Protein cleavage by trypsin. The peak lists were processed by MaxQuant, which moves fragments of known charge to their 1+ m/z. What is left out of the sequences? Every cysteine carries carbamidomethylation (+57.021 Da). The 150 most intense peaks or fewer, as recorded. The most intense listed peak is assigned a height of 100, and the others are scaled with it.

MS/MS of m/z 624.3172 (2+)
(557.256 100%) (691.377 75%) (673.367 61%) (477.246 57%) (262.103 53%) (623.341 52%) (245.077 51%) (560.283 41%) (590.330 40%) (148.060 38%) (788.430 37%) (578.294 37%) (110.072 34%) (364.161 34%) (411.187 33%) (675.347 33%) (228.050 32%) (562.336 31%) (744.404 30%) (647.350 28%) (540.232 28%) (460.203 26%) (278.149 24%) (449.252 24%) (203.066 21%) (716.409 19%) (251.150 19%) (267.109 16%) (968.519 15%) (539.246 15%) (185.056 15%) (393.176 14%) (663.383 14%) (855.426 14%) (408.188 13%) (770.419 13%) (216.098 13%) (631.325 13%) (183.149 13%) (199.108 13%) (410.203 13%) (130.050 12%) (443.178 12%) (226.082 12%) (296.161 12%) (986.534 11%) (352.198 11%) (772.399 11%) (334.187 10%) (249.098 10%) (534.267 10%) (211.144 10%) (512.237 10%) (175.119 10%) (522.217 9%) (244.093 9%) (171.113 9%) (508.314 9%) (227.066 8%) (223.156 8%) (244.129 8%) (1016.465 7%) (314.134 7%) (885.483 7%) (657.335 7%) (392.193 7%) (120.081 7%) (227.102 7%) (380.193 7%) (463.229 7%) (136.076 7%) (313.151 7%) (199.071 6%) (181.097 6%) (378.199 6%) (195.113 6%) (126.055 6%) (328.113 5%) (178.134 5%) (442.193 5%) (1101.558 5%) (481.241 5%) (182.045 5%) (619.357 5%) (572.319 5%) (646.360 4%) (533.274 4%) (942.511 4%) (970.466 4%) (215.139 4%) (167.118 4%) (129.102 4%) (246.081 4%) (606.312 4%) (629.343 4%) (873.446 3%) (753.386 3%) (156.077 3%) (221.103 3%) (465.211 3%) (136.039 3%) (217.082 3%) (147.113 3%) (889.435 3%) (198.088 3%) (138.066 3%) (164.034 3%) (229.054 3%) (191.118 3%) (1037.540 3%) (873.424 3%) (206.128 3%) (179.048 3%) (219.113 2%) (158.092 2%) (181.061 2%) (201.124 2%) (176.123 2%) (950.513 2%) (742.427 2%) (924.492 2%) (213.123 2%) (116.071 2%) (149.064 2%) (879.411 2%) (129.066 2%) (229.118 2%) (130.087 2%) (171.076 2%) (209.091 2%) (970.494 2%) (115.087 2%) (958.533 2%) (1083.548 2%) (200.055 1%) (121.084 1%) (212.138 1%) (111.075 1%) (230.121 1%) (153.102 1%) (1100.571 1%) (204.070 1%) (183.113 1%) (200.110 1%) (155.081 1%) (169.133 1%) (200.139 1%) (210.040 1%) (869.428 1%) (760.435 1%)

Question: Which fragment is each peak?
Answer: 148.060 y1+ +E, 262.103 y2+ +N, 460.203 y4+ +PT, 557.256 y5+ +P, 211.144 b2+ +LP, 477.246 b4+ +EH, 590.330 b5+ +I, 691.377 b6+ +T, 788.430 b7+ +P, 885.483 b8+ +P, 986.534 b9+ +T, 1100.571 b10+ +N, 130.050 y1-H2O+, 244.093 y2-H2O+, 245.077 y2-NH3+, 442.193 y4-H2O+, 443.178 y4-NH3+, 539.246 y5-H2O+, 540.232 y5-NH3+, 572.319 b5-H2O+, 673.367 b6-H2O+, 770.419 b7-H2O+, 968.519 b9-H2O+, 1083.548 b10-NH3+, 183.149 a2+, 449.252 a4+, 562.336 a5+, 663.383 a6+, 760.435 a7+, 958.533 a9+, 167.118 internal PP-CO, 171.113 internal TP-CO, 181.097 internal TP-H2O, 195.113 internal PP, 198.088 internal TN-H2O, 199.108 internal TP, 209.091 internal PE-H2O, 215.139 internal IT, 216.098 internal TN, 223.156 internal HI-CO, 227.102 internal PE, 249.098 internal EH-H2O, 251.150 internal HI, 267.109 internal EH, 278.149 internal TPP-H2O, 296.161 internal TPP, 313.151 internal PTN, 334.187 internal HIT-H2O, 352.198 internal HIT, 364.161 internal PEH, 380.193 internal EHI, 410.203 internal PPTN, 481.241 internal EHIT, 578.294 internal PEHIT, 675.347 internal PEHITP, 110.072 H immonium, 111.075 H immonium M+1, 149.064 y1+ M+1, 200.110 internal TP M+1, 246.081 y2-NH3+ M+1

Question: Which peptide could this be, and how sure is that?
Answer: LPEHITPPTNE
Reliability: 99%

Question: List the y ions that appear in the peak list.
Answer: y1, y2, y4 and y5.